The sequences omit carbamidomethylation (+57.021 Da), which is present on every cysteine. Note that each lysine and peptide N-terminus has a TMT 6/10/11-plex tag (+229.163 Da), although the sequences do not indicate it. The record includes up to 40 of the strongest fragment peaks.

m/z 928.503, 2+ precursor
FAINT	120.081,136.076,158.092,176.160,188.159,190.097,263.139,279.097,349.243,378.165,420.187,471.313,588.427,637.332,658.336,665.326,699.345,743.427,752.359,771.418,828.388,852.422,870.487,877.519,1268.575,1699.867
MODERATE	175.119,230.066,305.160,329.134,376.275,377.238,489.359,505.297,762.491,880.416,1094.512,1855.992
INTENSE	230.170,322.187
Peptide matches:
- FQCSQVDSSVLK	99%
Elemental formula: C75[13C]8H136N18[15N]2O25S | Calculated monoisotopic mass: 1854.9915 Da | Matched intensity: 47% | Bond coverage: 10 of 11 | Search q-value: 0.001 | Order taken from the database: none
Matched peaks:
  120.081 Imm-F
  230.170 cleaved tag
  349.243 a1+
  376.275 y1+
  377.238 b1+
  489.359 y2+
  505.297 b2+
  588.427 y3+
  637.332 a3+
  665.326 b3+
  752.359 b4+
  762.491 y5+
  852.422 a5+
  877.519 y6+
  880.416 b5+
  1094.512 b7+
  1268.575 b9+
  1855.992 precursor+

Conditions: Sample conditions: organism: Eulimnogammarus verrucosus; material: whole body; mixed conditions: heat shock (24.6 °C, 24 h), control 6 °C before and after exposition, pooled reference. Protease used: trypsin. Analysis was carried out on Q Exactive. Fragment peaks have been charge-reduced to 1+ wherever their charge could be determined.